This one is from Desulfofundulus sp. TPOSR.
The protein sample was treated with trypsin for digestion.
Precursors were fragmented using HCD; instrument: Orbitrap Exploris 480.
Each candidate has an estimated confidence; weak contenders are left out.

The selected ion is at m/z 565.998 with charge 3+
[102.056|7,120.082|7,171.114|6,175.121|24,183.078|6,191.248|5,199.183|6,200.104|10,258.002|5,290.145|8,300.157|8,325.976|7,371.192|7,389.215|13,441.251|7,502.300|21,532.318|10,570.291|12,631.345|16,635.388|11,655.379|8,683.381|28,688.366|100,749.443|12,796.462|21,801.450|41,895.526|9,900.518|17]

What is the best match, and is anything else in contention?
- AQIQELIVLGELVDR (almost certain)

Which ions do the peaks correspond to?
102.056 -> imm. E, 171.114 -> LG internal, 175.121 -> y1, 183.078 -> b2-17, 200.104 -> b2, 290.145 -> y2, 300.157 -> LGE internal, 371.192 -> IQE internal, 389.215 -> y3, 441.251 -> b4, 502.300 -> y4, 570.291 -> b5, 631.345 -> y5, 655.379 -> a6, 683.381 -> b6, 688.366 -> y6, 796.462 -> b7, 801.450 -> y7, 895.526 -> b8, 900.518 -> y8